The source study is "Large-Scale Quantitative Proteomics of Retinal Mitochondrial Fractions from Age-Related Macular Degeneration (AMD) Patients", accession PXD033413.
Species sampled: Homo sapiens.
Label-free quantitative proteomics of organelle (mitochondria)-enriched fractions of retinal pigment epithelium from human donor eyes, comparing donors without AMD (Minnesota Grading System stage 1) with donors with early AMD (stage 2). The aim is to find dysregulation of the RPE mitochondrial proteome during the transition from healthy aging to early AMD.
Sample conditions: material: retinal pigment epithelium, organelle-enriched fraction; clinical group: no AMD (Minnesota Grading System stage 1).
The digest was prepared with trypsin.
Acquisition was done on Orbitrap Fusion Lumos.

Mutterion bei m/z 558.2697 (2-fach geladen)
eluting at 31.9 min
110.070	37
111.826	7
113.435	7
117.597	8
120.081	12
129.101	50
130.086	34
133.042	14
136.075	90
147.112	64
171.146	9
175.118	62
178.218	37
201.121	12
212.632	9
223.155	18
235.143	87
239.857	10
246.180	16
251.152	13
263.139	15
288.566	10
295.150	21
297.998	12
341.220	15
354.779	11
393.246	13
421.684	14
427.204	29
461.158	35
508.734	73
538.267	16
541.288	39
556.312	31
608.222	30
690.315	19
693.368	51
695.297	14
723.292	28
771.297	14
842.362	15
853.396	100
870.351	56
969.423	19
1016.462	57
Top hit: VYC(cam)HYFVK
How sure: almost certain, 99%
Also possible: none
PTMs: carbamidomethylation on C3 | Theoretical neutral mass: 1114.5270 Da | Source protein: Large ribosomal subunit protein uL22m (MRPL22, Q9NWU5) | Residues: 164-171 | Taxon: Homo sapiens | Stretches of unproven order: none
Ion assignments:
y(1)	147.112
y(2)	246.180
y(3)	393.246
y(4)	556.312
y(5)	693.368
y(6)	853.396
y(6)(2+)	427.204
y(7)	1016.462
y(7)(2+)	508.734
b(2)	263.139
b(5)	723.292
b(6)	870.351
b(7)	969.423
y(1)-H2O	129.101
y(1)-NH3	130.086
a(2)	235.143
a(5)	695.297
a(6)	842.362
int(YC(cam)H)	461.158
int(C(cam)HYF)	608.222
Imm-H	110.070
Imm-F	120.081
Imm-C(cam)	133.042
Imm-Y	136.075